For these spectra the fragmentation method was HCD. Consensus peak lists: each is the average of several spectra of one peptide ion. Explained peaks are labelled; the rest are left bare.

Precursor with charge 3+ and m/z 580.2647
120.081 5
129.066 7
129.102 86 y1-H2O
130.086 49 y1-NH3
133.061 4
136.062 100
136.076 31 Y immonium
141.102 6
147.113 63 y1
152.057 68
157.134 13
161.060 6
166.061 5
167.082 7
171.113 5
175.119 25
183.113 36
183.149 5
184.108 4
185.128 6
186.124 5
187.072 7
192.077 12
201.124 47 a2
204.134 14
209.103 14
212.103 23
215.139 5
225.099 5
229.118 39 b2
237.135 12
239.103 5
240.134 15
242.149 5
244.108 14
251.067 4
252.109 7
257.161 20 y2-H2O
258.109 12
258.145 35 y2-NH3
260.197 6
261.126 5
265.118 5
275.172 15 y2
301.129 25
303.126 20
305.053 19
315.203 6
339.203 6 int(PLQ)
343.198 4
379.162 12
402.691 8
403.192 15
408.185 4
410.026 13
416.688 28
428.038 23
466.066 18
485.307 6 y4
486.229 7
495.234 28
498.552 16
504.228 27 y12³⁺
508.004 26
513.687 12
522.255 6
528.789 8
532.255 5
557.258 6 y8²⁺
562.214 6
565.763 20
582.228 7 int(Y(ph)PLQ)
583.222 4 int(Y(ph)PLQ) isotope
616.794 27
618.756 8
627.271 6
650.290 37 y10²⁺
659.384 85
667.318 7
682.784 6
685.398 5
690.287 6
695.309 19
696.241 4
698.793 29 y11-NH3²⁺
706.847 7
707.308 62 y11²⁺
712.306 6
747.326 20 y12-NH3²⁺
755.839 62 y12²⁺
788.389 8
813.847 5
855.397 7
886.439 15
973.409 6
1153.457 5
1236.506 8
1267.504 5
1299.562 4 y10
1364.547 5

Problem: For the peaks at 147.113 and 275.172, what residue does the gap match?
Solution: gap=128.059; residue=glutamine (Q); residue mass=128.059

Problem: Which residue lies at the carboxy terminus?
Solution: K (lysine).

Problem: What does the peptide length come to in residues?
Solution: 14 residues in total.

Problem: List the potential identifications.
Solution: IDPNGENDRY(ph)PLQK 99%